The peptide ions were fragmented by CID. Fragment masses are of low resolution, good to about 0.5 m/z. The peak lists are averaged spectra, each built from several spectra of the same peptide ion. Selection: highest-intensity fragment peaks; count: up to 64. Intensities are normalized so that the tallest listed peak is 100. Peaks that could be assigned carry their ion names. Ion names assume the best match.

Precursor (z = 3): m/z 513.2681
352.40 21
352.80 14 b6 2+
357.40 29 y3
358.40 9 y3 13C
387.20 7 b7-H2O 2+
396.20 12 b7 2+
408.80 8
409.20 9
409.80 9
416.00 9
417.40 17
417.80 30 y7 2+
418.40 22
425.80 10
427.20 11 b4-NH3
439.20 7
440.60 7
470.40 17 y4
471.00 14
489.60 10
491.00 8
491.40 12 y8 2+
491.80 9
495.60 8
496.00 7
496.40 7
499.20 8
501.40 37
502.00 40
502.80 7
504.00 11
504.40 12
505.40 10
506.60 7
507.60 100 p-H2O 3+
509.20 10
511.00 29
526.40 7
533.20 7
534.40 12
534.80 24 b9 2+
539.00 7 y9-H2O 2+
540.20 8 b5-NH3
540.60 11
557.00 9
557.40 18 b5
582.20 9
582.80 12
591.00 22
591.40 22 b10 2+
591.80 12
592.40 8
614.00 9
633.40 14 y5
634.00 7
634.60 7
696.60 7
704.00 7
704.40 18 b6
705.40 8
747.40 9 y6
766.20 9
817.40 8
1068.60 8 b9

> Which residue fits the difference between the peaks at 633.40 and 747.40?
Here the gap is 114.00, a match for asparagine (N) with its residue mass of 114.04.

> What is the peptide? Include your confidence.
QAEDLFSNYIPLK
Confidence: confident, 99%
Alternatives: none found

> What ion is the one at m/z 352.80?
The ion observed at m/z 352.80 is b6 2+. It represents the first 6 residues (QAEDLF), charge 2+.

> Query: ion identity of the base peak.
That peak, m/z 507.60, is p-H2O 3+: the whole peptide after loss of water.

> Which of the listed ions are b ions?
b5, b6, b7, b9 and b10.

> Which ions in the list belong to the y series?
y3, y4, y5, y6, y7 and y8.